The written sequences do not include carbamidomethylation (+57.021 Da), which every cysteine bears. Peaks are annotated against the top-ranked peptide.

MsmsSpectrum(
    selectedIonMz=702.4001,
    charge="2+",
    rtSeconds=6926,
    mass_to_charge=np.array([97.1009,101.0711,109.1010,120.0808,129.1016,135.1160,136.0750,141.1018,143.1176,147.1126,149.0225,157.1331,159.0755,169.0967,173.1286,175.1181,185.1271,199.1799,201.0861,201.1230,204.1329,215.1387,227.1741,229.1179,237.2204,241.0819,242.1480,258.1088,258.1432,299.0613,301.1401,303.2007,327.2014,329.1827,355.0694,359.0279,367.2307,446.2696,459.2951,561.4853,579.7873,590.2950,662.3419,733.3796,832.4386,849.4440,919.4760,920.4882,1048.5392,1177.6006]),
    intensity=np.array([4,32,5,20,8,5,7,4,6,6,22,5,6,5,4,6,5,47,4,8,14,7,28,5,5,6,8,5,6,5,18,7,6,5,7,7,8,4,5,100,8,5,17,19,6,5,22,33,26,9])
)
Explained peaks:
* 147.1126 = y1+
* 204.1329 = y2+
* 303.2007 = y3+
* 459.2951 = y5+
* 849.4440 = y9+
* 920.4882 = y10+
* 1177.6006 = y13+
* 227.1741 = b2+
* 129.1016 = y1-H2O+
* 367.2307 = b4-H2O+
* 199.1799 = a2+
* 258.1432 = int. TGV
* 329.1827 = int. TGVA
* 120.0808 = immonium F
Plausible peptides:
1) IITGVAGGEFGVVGK - confident
Elemental formula: C64H106N16O19
Error: +2.6 ppm
Explained intensity: 33%
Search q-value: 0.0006
Precursor neutral mass: 1402.786 Da
Order not shown by the fragments: T3-V5, G7-F10, G11-V12

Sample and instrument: The peptides come from proteins digested with trypsin. The experiment used Q Exactive as its mass spectrometer.